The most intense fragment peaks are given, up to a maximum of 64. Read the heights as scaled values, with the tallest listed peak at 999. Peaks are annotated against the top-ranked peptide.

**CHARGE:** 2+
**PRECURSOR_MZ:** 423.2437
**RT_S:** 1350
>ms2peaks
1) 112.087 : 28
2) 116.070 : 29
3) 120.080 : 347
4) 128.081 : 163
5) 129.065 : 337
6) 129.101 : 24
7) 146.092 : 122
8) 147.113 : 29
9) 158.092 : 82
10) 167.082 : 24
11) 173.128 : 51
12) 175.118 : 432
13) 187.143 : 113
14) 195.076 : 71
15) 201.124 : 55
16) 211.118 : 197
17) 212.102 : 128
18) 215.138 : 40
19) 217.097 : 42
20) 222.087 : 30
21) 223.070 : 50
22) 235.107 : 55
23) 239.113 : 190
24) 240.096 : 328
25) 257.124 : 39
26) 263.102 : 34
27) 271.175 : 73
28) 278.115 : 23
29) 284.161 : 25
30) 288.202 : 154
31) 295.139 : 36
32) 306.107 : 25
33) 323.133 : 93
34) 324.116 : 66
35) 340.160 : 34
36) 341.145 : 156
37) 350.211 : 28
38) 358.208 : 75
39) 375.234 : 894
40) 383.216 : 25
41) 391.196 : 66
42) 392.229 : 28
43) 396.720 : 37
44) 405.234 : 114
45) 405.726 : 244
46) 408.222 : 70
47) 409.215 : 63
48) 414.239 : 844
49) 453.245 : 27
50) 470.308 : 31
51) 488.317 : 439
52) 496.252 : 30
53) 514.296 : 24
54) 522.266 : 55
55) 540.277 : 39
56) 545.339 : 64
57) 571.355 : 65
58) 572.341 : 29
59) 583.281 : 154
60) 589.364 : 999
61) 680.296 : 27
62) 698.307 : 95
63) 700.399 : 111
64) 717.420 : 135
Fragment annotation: y1 175.118, y2 288.202, y3 375.234, y4 488.317, y5 589.364, y6 717.420, b2 257.124, y1-17 158.092, y2-17 271.175, y3-17 358.208, y4-18 470.308, y5-18 571.355, y5-17 572.341, y6-17 700.399, y6-18^2 350.211, b2-18 239.113, b2-17 240.096, b3-18 340.160, b3-17 341.145, b4-18 453.245, b5-18 540.277, parent-18^2 414.239, int. LS-28 173.128, int. TL-28 187.143, int. LS 201.124, int. TL 215.138, R-17 immonium 112.087
Likeliest peptide: QQTLSLR
Probability: 99%
Mods: none; Error: -4.5 ppm; Backbone bonds with an ion: 6 of 6; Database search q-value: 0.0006; Measured neutral mass: 844.473 Da; Stretches of unproven order: none

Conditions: Protease for the digest: trypsin. Mass spectrometer: Orbitrap Exploris 480. Fragmentation method: HCD.